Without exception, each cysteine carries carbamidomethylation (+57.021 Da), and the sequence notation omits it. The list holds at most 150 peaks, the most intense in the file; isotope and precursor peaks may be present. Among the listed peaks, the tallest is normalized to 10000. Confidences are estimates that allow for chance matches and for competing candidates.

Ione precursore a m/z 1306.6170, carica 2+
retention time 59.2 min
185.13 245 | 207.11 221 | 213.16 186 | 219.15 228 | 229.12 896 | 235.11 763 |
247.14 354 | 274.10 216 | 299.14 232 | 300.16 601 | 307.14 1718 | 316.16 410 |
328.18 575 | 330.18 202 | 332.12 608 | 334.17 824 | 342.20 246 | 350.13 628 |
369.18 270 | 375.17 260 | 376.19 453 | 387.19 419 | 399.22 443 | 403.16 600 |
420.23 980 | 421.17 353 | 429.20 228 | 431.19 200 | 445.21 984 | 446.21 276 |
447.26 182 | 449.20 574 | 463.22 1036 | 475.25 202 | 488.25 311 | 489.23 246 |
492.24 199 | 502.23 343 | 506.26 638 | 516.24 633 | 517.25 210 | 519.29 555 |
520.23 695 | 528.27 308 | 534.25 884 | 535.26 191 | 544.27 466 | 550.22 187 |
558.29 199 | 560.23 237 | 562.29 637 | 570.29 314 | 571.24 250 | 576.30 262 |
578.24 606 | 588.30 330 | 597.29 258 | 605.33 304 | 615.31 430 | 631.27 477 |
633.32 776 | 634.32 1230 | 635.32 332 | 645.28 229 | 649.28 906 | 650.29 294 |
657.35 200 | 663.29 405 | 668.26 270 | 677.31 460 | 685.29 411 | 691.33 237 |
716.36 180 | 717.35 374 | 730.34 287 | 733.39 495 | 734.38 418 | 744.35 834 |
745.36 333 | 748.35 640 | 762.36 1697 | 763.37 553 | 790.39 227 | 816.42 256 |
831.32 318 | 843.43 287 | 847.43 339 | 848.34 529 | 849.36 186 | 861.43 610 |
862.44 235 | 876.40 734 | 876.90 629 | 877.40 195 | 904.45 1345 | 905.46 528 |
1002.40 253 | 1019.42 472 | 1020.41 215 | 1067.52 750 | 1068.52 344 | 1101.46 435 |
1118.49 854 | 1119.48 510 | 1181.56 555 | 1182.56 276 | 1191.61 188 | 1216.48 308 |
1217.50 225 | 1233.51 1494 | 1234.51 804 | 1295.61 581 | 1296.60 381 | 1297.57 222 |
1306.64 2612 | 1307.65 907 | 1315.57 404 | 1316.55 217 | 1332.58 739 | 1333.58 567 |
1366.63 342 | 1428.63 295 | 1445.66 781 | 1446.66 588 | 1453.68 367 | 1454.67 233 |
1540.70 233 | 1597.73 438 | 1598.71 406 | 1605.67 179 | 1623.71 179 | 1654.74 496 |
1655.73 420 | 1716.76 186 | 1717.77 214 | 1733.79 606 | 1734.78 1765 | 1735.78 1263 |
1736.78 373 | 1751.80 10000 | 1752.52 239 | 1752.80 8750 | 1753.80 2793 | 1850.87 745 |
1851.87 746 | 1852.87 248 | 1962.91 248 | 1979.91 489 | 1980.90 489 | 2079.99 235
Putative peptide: LADSFVEVPGGSSANNYGNVDVICK - high, 99%
PTMs: only the fixed ones; Formula: C112H174N30O40S; Theoretical neutral mass: 2611.2224 Da; Mass error: -1.1 ppm; Share of listed intensity explained: 66%; Protein match: Acetyl-coa carboxylase (ACC1, B7G7S4); Position in protein: 143-167; Taxon: Phaeodactylum tricornutum; Residues whose order the peaks leave open: L1-A2, C24-K25
Peaks accounted for: 185.13 (b2), 207.11 (int. SF-CO), 213.16 (int. VI), 219.15 (int. FV-CO), 229.12 (int. VE), 235.11 (int. SF), 247.14 (int. FV), 274.10 (int. ADS), 299.14 (int. PGGS), 300.16 (b3), 307.14 (y2), 316.16 (int. SFV-H2O), 328.18 (int. VEV), 332.12 (int. DSF-H2O), 334.17 (int. SFV), 350.13 (int. DSF), 369.18 (b4-H2O), 376.19 (int. FVE), 387.19 (b4), 420.23 (y3), 421.17 (int. ADSF), 449.20 (int. DSFV), 463.22 (int. SFVE), 475.25 (int. FVEV), 506.26 (a5), 516.24 (b5-H2O), 519.29 (y4), 534.25 (b5), 535.26 (b5 13C), 605.33 (a6), 615.31 (b6-H2O), 633.32 (b6), 634.32 (y5), 635.32 (y5 13C), 716.36 (y6-NH3), 733.39 (y6), 744.35 (b7-H2O), 745.36 (b7-H2O 13C), 762.36 (b7), 763.37 (b7 13C), 843.43 (b8-H2O), 847.43 (y7), 861.43 (b8), 862.44 (b8 13C), 876.40 (y17++), 876.90 (y17++ 13C), 877.40 (y17++ 13C2), 904.45 (y8), 905.46 (y8 13C), 1067.52 (y9), 1068.52 (y9 13C), 1181.56 (y10), 1182.56 (y10 13C), 1295.61 (y11), 1296.60 (y11 13C), 1366.63 (y12), 1453.68 (y13), 1540.70 (y14), 1597.73 (y15), 1654.74 (y16), 1655.73 (y16 13C), 1733.79 (y17-H2O), 1734.78 (y17-NH3), 1735.78 (y17-NH3 13C), 1736.78 (y17-NH3 13C2), 1751.80 (y17), 1752.80 (y17 13C), 1753.80 (y17 13C2), 1850.87 (y18), 1851.87 (y18 13C), 1852.87 (y18 13C2), 1979.91 (y19), 1980.90 (y19 13C)

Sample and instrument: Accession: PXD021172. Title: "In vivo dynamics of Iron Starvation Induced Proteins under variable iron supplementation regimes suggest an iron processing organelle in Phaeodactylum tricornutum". Origin (species): Phaeodactylum tricornutum. Enzyme used for proteolysis: trypsin. These spectra were measured on Q Exactive Plus.